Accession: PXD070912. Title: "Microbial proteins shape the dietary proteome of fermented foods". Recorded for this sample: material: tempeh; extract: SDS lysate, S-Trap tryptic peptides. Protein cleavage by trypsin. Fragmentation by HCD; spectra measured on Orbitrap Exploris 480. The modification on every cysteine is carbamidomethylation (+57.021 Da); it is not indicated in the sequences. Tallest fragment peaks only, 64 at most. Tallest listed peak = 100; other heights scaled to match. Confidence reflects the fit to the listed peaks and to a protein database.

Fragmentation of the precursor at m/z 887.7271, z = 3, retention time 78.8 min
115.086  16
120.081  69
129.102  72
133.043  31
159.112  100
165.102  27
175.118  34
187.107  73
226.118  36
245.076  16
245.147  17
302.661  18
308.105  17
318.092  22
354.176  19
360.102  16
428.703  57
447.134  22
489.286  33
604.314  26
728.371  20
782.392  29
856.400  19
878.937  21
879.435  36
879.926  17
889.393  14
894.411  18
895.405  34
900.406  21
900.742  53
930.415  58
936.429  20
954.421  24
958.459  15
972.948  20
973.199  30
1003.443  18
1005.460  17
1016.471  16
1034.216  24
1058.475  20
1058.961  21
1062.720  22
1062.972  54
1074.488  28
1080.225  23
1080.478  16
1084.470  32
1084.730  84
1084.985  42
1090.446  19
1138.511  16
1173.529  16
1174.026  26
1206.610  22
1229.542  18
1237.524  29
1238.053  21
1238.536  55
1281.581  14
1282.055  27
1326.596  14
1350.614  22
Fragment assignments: 159.112: a2, 187.107: b2, 129.102: y1-18, 120.081: imm F, 930.415: y8, 133.043: imm C(cam), 1237.524: y10, 447.134: internal-SDDE, 318.092: internal-SDD, 1238.053: y20^2+, 1058.475: y17^2+, 1090.446: y9, 354.176: internal-PQQ, 1229.542: y20-17^2+, 360.102: internal-DDE, 1281.581: y21^2+
Putative peptide: VSDDEFNNYKLVFCPQQAEDDK (fairly high, 90%)
Mods: only the fixed ones | Monoisotopic mass: 2660.1701 Da | Error: -4.0 ppm | Cleavages seen: 6 of 21 | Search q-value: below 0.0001